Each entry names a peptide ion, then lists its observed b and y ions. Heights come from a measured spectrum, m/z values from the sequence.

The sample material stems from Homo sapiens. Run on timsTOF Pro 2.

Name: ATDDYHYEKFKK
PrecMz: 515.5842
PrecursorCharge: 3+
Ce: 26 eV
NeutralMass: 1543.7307
mz: [490.2716, 550.3712, 571.8033, 629.3168, 679.4138, 686.8303, 737.3541, 842.4771, 979.5359, 1123.4691]
i: [29, 30, 73, 35, 23, 100, 43, 23, 25, 24]
ann: ["y7 2+", "y4", "y8 2+", "y9 2+", "y5", "y10 2+", "y11 2+", "y6", "y7", "b9"]

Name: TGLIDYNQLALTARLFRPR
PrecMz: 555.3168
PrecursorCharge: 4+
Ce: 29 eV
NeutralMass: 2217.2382
mz: [272.1605, 272.1717, 385.2445, 458.2854, 500.2715, 508.8092, 565.3513, 575.3412, 600.8698, 657.4119, 663.3348, 688.4253, 721.4412, 777.3777, 778.4626, 859.9943, 895.9936, 905.4363, 917.5078, 974.0442, 974.0498]
i: [59, 33, 29, 32, 22, 44, 81, 33, 79, 100, 18, 21, 94, 36, 99, 60, 31, 22, 100, 27, 37]
ann: ["b3", "y2", "b4", "y7 2+", "b5", "y8 2+", "y9 2+", "y4", "y10 2+", "y11 2+", "b6", "y5", "y12 2+", "b7", "y13 2+", "y14 2+", "b16 2+", "b8", "y15 2+", "b17 2+", "y16 2+"]

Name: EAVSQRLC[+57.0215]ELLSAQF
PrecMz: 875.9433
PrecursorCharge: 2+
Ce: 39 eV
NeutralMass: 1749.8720
mz: [294.1448, 365.1819, 452.2140, 515.2460, 565.2980, 671.3471, 678.3821, 784.4312, 807.4247, 944.4619, 967.4553, 1073.5044, 1186.5885, 1299.6726, 1386.7046, 1451.7311, 1457.7417, 1585.8003, 1621.8367]
i: [68, 100, 77, 91, 66, 99, 53, 80, 75, 38, 54, 72, 24, 36, 9, 56, 9, 8, 50]
ann: ["y2", "y3", "y4", "b5", "y5", "b6", "y6", "b7", "y7", "b8", "y8", "b9", "b10", "b11", "b12", "y12", "b13", "b14", "y14"]

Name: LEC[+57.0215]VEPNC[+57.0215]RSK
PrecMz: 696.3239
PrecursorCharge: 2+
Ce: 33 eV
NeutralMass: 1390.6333
mz: [243.1339, 403.1646, 502.2330, 550.2766, 631.2756, 728.3284, 761.3723, 890.4149, 989.4833, 1149.5139]
i: [68, 48, 33, 66, 63, 50, 100, 70, 38, 56]
ann: ["b2", "b3", "b4", "y4", "b5", "b6", "y6", "y7", "y8", "y9"]

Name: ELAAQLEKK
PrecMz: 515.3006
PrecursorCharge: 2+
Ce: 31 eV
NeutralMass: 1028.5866
mz: [243.1339, 314.1711, 404.2504, 517.3344, 645.3930, 716.4301, 787.4672, 883.4883, 900.5513]
i: [46, 35, 43, 44, 83, 100, 35, 55, 31]
ann: ["b2", "b3", "y3", "y4", "y5", "y6", "y7", "b8", "y8"]

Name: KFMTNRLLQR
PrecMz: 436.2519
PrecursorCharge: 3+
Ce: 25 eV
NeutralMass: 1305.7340
mz: [303.1775, 343.2270, 400.2485, 416.2616, 450.7723, 516.2925, 529.3456, 566.8184, 589.8268]
i: [43, 37, 44, 60, 100, 74, 54, 59, 39]
ann: ["y2", "y5 2+", "y6 2+", "y3", "y7 2+", "y8 2+", "y4", "b9 2+", "y9 2+"]

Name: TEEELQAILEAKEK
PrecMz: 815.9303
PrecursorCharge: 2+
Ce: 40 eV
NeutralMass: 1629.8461
mz: [231.0975, 360.1401, 404.2504, 475.2875, 489.1827, 602.2668, 604.3301, 717.4141, 730.3254, 801.3625, 830.4982, 901.5353, 914.4465, 1027.5306, 1029.5939, 1142.6780, 1156.5732, 1271.7206, 1355.7053, 1400.7632, 1484.7479]
i: [52, 37, 52, 42, 68, 49, 49, 56, 31, 70, 32, 100, 33, 34, 40, 25, 29, 9, 16, 30, 5]
ann: ["b2", "b3", "y3", "y4", "b4", "b5", "y5", "y6", "b6", "b7", "y7", "y8", "b8", "b9", "y9", "y10", "b10", "y11", "b12", "y12", "b13"]

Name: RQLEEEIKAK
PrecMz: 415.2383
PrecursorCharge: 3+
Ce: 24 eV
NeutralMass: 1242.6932
mz: [218.1499, 230.1681, 285.1670, 346.2449, 359.2107, 398.2510, 459.3289, 527.2936, 549.3011, 588.3715, 656.3362, 717.4141, 785.3788, 846.4567, 898.4629]
i: [16, 48, 29, 18, 30, 100, 46, 47, 44, 32, 41, 29, 30, 13, 28]
ann: ["y2", "y4 2+", "b2", "y3", "y6 2+", "b3", "y4", "b4", "b9 2+", "y5", "b5", "y6", "b6", "y7", "b7"]

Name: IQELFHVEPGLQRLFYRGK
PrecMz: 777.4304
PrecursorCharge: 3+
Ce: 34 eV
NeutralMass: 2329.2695
mz: [371.1925, 534.3091, 631.3450, 632.3402, 667.8882, 732.4095, 768.4039, 774.4201, 781.9437, 850.4732, 924.0074, 939.5523, 986.0280, 996.5149, 1045.0707]
i: [52, 88, 35, 46, 61, 100, 70, 65, 9, 54, 85, 91, 40, 98, 55]
ann: ["b3", "y8 2+", "b5", "b11 2+", "y11 2+", "y12 2+", "b6", "b13 2+", "y13 2+", "y14 2+", "y15 2+", "y7", "b16 2+", "b8", "y17 2+"]

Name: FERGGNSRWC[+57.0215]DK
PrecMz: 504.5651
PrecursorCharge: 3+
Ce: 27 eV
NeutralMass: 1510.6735
mz: [452.7228, 540.2380, 545.7625, 608.2497, 618.2886, 625.7778, 661.3052, 683.2913, 764.3508, 851.3829]
i: [90, 81, 7, 7, 83, 96, 46, 100, 78, 85]
ann: ["b8 2+", "y9 2+", "b9 2+", "y4", "y10 2+", "b10 2+", "b6", "b11 2+", "y5", "y6"]